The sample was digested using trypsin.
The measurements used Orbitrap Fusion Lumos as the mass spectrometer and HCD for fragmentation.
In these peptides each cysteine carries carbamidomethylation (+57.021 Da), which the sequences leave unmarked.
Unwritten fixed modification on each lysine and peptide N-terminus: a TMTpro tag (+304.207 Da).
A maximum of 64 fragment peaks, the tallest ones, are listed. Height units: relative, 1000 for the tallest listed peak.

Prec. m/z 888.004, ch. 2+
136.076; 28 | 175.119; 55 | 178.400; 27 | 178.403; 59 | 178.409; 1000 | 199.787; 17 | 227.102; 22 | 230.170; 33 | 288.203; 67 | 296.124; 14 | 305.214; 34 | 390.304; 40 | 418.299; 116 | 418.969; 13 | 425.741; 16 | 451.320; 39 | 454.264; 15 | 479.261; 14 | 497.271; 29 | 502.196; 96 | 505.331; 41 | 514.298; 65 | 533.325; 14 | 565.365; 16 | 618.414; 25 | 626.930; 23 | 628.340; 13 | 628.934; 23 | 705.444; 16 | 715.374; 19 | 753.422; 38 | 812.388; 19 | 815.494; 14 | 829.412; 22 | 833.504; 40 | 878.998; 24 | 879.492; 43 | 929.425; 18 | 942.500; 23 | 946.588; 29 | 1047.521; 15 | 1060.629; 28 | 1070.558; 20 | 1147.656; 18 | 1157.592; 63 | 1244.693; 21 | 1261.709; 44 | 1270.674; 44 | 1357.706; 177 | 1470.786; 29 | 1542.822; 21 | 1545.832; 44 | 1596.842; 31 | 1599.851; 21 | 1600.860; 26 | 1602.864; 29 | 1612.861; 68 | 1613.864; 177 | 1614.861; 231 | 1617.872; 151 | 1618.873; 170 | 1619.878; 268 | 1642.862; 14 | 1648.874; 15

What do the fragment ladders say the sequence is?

Neutral precursor mass: 1773.993 Da, from m/z 888.004 at charge 2+.

y-ion series, C-terminus onward, starting at 19.018 (water plus a proton):
y1 175.119: +156.101 = R
y2 288.203: +113.084 = L/I
y4 514.298: +226.095 = a gap consistent with E + P
y5 628.340: +114.042 = N
y6 715.374: +87.034 = S
y7 829.412: +114.038 = N
y8 942.500: +113.088 = L/I
y9 1070.558: +128.058 = Q
y10 1157.592: +87.034 = S
y11 1270.674: +113.082 = L/I
y12 1357.706: +87.032 = S
What is left from the last y ion to MH+: 417.29 = L/I with the terminal +304.21

b ladder, read from the N-terminal end, beginning with a proton (1.007):
b1 418.299: +417.292 = L/I with the terminal +304.21
b2 505.331: +87.032 = S
b3 618.414: +113.083 = L/I
b4 705.444: +87.030 = S
b5 833.504: +128.060 = Q
b6 946.588: +113.084 = L/I
b7 1060.629: +114.041 = N
b8 1147.656: +87.027 = S
b9 1261.709: +114.053 = N

Putting the steps together: LSLSQLNSN<gap 226.095>LR. This is not a full sequence. I and L are not distinguished.

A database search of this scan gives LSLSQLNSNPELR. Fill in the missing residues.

- PE: calculated 226.095, observed 226.095
The peptide's calculated mass is 1773.991 Da.

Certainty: high
Peaks accounted for:
- 175.12: y1
- 288.20: y2
- 305.21: intact tag
- 390.30: a1
- 418.30: b1
- 497.27: y4-NH3
- 505.33: b2
- 514.30: y4
- 618.41: b3
- 628.34: y5
- 705.44: b4
- 715.37: y6
- 812.39: y7-NH3
- 815.49: b5-H2O
- 829.41: y7
- 833.50: b5
- 879.00: precursor-H2O 2+
- 879.49: precursor-NH3 2+
- 942.50: y8
- 946.59: b6
- 1060.63: b7
- 1070.56: y9
- 1147.66: b8
- 1157.59: y10
- 1261.71: b9
- 1270.67: y11
- 1357.71: y12
- 1470.79: b11-NH3